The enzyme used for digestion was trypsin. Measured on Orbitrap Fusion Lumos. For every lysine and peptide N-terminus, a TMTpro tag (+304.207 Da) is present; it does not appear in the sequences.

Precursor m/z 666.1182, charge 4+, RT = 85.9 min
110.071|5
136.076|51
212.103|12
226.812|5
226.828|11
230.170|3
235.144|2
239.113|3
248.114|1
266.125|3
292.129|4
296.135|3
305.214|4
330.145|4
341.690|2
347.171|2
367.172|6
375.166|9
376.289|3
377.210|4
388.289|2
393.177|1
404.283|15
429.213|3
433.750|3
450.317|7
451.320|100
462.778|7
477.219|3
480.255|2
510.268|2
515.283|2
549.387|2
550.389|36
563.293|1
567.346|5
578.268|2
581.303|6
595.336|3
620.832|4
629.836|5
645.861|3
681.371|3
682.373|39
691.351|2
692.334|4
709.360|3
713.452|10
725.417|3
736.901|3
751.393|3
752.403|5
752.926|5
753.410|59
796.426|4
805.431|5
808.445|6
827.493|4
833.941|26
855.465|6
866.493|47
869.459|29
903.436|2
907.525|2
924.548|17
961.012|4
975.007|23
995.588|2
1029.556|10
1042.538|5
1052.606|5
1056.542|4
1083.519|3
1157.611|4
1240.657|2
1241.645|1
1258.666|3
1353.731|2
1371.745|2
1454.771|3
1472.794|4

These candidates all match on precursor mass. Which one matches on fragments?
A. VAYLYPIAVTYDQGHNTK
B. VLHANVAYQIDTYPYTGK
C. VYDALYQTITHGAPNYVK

C
Counting the matched b and y ions gives 3 for A, 4 for B and 26 for C.

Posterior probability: 99%
Annotated peaks: 110.071 is imm H | 136.076 is imm Y | 212.103 is internal PN | 239.113 is internal TH | 266.125 is internal HGA | 292.129 is internal YQ | 296.135 is internal THG | 305.214 is intact tag | 367.172 is internal THGA | 375.166 is internal PNY | 376.289 is a1 | 393.177 is internal YQT | 404.283 is b1 | 451.320 is y1 | 462.778 is y5 2+ | 550.389 is y2 | 567.346 is b2 | 595.336 is y8 2+ | 645.861 is y9 2+ | 682.373 is b3 | 713.452 is y3 | 725.417 is a4 | 752.926 is y11 2+ | 753.410 is b4 | 796.426 is b11-H2O 2+ | 805.431 is b11 2+ | 808.445 is y12-NH3 2+ | 827.493 is y4 | 833.941 is b12 2+ | 866.493 is b5 | 869.459 is b13 2+ | 907.525 is y5-NH3 | 924.548 is y5 | 975.007 is b15 2+ | 995.588 is y6 | 1029.556 is b6 | 1052.606 is y7 | 1056.542 is b16 2+ | 1157.611 is b7 | 1240.657 is b8-H2O | 1241.645 is b8-NH3 | 1258.666 is b8 | 1353.731 is b9-H2O | 1371.745 is b9 | 1472.794 is b10